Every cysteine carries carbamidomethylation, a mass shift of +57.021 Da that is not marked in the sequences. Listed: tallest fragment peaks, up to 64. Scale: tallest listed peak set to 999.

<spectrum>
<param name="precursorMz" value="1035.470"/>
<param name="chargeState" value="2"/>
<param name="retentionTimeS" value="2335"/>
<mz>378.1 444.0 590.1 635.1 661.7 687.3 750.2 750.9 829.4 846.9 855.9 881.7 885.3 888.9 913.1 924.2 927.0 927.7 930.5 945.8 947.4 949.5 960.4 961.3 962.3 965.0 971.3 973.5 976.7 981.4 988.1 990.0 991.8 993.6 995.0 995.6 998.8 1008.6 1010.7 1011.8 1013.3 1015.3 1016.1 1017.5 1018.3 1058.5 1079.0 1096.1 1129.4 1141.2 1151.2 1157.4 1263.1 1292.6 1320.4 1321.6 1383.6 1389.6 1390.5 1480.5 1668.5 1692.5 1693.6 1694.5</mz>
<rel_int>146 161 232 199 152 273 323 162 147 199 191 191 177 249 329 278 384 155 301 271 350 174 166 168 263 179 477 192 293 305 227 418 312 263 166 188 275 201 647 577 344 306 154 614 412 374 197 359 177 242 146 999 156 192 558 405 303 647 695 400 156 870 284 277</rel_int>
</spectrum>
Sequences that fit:
1. RFVFHNEQVYCPDCAK | 99%
Mods: only the fixed ones | Theoretical neutral mass: 2068.9248 Da | Intensity explained: 34% | Measured neutral mass: 2068.925 Da | Order not shown by the fragments: R1-H5, E7-Q8, P12-D13
Fragment matches:
  378.1 y3
  590.1 y5
  750.2 y6
  913.1 y7
  635.1 y10²⁺
  1383.6 y11
  687.3 b5
  1058.5 b8
  1157.4 b9
  1320.4 b10
  1480.5 b11
  1692.5 b13
  846.9 b13²⁺
  927.0 b14²⁺
  962.3 b15²⁺
  1129.4 a9
  1321.6 b10 13C
  1693.6 b13 13C

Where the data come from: Digestion enzyme: trypsin. Fragment ions were generated by CID. Fragment tolerance: 0.5 m/z.